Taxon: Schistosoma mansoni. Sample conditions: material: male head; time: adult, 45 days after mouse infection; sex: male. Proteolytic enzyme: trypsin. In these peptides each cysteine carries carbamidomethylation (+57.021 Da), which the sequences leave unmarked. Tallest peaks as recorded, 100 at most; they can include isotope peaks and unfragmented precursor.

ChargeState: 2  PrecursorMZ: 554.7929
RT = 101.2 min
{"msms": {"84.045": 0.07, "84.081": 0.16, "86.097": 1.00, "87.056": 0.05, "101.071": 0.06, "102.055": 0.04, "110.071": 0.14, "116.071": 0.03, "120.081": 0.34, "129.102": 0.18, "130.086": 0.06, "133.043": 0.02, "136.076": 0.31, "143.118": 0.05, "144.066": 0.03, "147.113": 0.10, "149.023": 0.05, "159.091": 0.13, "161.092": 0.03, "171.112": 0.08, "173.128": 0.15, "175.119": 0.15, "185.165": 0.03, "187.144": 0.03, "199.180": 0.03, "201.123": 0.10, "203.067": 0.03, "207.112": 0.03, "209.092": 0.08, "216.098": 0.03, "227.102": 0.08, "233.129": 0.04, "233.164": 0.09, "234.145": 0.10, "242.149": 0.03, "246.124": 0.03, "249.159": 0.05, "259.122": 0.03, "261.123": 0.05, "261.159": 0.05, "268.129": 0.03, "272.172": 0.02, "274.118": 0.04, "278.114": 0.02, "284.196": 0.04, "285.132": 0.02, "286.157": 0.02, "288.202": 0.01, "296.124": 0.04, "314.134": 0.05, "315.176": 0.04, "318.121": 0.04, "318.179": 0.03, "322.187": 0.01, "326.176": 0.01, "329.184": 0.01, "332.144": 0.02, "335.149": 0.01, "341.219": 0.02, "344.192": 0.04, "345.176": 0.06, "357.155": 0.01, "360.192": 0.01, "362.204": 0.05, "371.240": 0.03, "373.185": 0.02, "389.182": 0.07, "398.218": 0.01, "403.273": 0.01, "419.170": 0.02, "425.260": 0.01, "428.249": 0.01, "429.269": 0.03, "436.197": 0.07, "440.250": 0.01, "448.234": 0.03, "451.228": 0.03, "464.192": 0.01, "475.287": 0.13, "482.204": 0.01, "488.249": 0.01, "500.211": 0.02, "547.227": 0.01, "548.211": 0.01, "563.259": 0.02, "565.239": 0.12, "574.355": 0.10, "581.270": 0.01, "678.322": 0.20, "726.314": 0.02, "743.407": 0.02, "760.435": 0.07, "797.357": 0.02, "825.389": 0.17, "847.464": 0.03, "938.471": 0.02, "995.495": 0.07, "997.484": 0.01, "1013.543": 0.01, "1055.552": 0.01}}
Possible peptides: {"LGLFLETCR": 0.99}
PTMs: only the fixed ones
Explained intensity: 42%
Protein match: Eukaryotic translation initiation factor 3 subunit K (G4LUZ0)
Residues: 101-109
Species: Schistosoma mansoni
Measured neutral mass: 1107.571 Da
Fragment matches:
  86.097 imm(L/I)
  120.081 imm(F)
  678.322 y5
  825.389 y6
  175.119 y1
  565.239 y4
  171.112 b2
  436.197 y3
  84.045 imm(E-H2O)
  995.495 y8
  143.118 a2
  284.196 b3
  318.121 y2-NH3
  274.118 y4-H2O^2
  102.055 imm(E)
  318.179 int GLF
  133.043 imm(C(cam))
  419.170 y3-NH3
  938.471 y7
  335.149 y2
  547.227 y4-H2O
  548.211 y4-NH3